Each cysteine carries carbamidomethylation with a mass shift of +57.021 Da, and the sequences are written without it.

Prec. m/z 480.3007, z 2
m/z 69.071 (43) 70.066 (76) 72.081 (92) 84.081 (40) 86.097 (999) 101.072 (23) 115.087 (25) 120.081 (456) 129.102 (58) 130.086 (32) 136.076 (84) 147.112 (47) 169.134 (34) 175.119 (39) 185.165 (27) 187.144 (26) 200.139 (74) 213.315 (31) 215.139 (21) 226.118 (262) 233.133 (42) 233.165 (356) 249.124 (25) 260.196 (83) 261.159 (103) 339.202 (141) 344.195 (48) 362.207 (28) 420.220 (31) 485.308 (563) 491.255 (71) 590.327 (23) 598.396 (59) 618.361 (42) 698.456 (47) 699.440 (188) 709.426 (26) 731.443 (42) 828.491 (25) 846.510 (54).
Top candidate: IFTLPQLK [almost certain, 99%]
Chemical formula: C47H78N10O11; Precursor mass error: +1.8 ppm; Cleavages seen: 6 of 7
Assignments:
m/z 69.071 (43)[none] 70.066 (76)[immonium P] 72.081 (92)[none] 84.081 (40)[immonium K-NH3] 86.097 (999)[immonium L/I] 101.072 (23)[immonium Q] 115.087 (25)[none] 120.081 (456)[immonium F] 129.102 (58)[y1-H2O] 130.086 (32)[y1-NH3] 136.076 (84)[none] 147.112 (47)[y1] 169.134 (34)[none] 175.119 (39)[none] 185.165 (27)[none] 187.144 (26)[TL-CO internal] 200.139 (74)[none] 213.315 (31)[none] 215.139 (21)[TL internal] 226.118 (262)[PQ internal] 233.133 (42)[none] 233.165 (356)[a2] 249.124 (25)[FT internal] 260.196 (83)[y2] 261.159 (103)[b2] 339.202 (141)[LPQ internal] 344.195 (48)[b3-H2O] 362.207 (28)[b3] 420.220 (31)[none] 485.308 (563)[y4] 491.255 (71)[none] 590.327 (23)[none] 598.396 (59)[y5] 618.361 (42)[none] 698.456 (47)[none] 699.440 (188)[y6] 709.426 (26)[none] 731.443 (42)[none] 828.491 (25)[y7-H2O] 846.510 (54)[y7].

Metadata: The sample was taken from Dreissena polymorpha. The digesting enzyme was trypsin. The instrument in this experiment was Q Exactive.